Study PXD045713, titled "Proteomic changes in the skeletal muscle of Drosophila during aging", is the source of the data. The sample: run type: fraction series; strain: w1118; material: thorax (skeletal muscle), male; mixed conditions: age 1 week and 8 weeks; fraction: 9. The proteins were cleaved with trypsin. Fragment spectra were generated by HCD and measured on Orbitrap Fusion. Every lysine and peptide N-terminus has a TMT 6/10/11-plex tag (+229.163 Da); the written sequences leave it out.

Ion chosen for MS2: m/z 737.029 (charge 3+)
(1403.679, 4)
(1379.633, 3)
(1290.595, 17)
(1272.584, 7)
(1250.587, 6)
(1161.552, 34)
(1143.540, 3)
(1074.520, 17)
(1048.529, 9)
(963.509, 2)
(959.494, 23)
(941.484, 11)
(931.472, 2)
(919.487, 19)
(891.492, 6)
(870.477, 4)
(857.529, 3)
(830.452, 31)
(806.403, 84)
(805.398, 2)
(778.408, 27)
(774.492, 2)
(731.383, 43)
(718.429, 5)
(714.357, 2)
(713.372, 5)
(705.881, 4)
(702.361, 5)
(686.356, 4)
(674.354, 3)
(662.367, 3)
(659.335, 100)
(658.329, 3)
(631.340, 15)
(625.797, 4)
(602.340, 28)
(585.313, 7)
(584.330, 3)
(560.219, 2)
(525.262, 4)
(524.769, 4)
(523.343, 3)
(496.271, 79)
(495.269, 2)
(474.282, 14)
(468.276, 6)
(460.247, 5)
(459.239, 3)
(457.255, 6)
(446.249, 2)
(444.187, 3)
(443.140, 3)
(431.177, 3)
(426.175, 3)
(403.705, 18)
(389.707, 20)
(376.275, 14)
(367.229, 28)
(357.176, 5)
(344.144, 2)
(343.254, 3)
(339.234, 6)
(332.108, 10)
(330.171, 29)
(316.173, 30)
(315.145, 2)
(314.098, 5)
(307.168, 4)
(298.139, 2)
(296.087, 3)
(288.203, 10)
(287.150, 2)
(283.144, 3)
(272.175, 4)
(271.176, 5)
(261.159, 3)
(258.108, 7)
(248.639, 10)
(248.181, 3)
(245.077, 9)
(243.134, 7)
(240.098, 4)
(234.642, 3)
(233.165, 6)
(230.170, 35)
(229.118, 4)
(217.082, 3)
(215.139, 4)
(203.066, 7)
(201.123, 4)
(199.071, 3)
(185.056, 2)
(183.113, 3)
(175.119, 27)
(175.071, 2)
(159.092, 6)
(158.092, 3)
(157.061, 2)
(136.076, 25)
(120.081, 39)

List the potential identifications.
HEYFLESDEVEQWIR
Confidence: 0.99
Next best: n/a

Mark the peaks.
- y1, 175.119
- y2, 288.203
- y3, 474.282
- y4, 602.340
- y5, 731.383
- y6, 830.452
- y7, 959.494
- y8, 1074.520
- y9, 1161.552
- y10, 1290.595
- y11, 1403.679
- b1, 367.229
- b2, 496.271
- b2(2+), 248.639
- b3, 659.335
- b3(2+), 330.171
- b4, 806.403
- b4(2+), 403.705
- b5, 919.487
- b5(2+), 460.247
- b6, 1048.529
- b6(2+), 524.769
- b8, 1250.587
- b8(2+), 625.797
- b9, 1379.633
- y1-17, 158.092
- y2-17, 271.176
- y3-17, 457.255
- y4-18, 584.330
- y4-17, 585.313
- y5-18, 713.372
- y5-17, 714.357
- y7-18, 941.484
- y9-18, 1143.540
- y10-18, 1272.584
- a1, 339.234
- a2, 468.276
- a3, 631.340
- a4, 778.408
- a5, 891.492
- int(SD-28), 175.071
- int(SD-18), 185.056
- int(ES-18), 199.071
- int(EV-28), 201.123
- int(SD), 203.066
- int(LE-28), 215.139
- int(ES), 217.082
- int(EV), 229.118
- int(FL-28), 233.165
- int(EQ-18), 240.098
- int(LE), 243.134
- int(DE), 245.077
- int(EQ), 258.108
- int(FL), 261.159
- int(QW-28), 287.150
- int(ESD-18), 314.098
- int(QW), 315.145
- int(ESD), 332.108
- int(DEV), 344.144
- int(VEQ), 357.176
- int(EQW-18), 426.175
- int(SDEV), 431.177
- int(EQW), 444.187
- imm. F, 120.081
- imm. Y, 136.076
- imm. W, 159.092
- whole tag, 230.170

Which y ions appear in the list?
y1, y2, y3, y4, y5, y6, y7, y8, y9, y10 and y11.

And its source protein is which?
Karst, isoform E (kst, A8JNJ6), residues 1873 to 1887.